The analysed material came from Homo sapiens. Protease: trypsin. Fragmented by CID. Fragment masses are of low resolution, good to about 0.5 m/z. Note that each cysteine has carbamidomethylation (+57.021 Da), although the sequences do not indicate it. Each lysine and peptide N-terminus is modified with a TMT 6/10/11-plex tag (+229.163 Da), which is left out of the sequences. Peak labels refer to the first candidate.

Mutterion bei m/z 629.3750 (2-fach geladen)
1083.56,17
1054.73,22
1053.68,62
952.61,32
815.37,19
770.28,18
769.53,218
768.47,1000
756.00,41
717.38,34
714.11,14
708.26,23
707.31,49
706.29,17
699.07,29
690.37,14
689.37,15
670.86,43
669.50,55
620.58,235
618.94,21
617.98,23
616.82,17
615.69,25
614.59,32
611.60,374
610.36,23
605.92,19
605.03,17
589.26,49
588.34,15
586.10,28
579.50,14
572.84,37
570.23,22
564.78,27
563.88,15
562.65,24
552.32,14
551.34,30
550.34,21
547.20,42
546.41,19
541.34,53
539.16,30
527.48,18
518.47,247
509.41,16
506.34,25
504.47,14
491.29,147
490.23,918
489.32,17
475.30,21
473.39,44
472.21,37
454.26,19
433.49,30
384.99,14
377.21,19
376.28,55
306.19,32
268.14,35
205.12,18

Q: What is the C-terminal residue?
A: Tryptophan (W)

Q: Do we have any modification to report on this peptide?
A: No, there is none to report.

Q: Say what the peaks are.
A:
| m/z | ion |
|---|---|
| 205.12 | y1 |
| 306.19 | y2 |
| 472.21 | y4-H2O |
| 490.23 | y4 |
| 491.29 | y4 13C |
| 541.34 | b3 |
| 589.26 | y5 |
| 620.58 | parent-H2O²⁺ |
| 669.50 | b4 |
| 717.38 | y6 |
| 768.47 | b5 |
| 769.53 | b5 13C |
| 952.61 | b7 |
| 1053.68 | b8 |
| 1054.73 | b8 13C |

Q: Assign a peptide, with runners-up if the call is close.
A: IVVQVPSTW [98%]

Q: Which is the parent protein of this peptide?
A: Granule associated Rac and RHOG effector protein 1 (GARRE1, O15063), residues 446 to 454.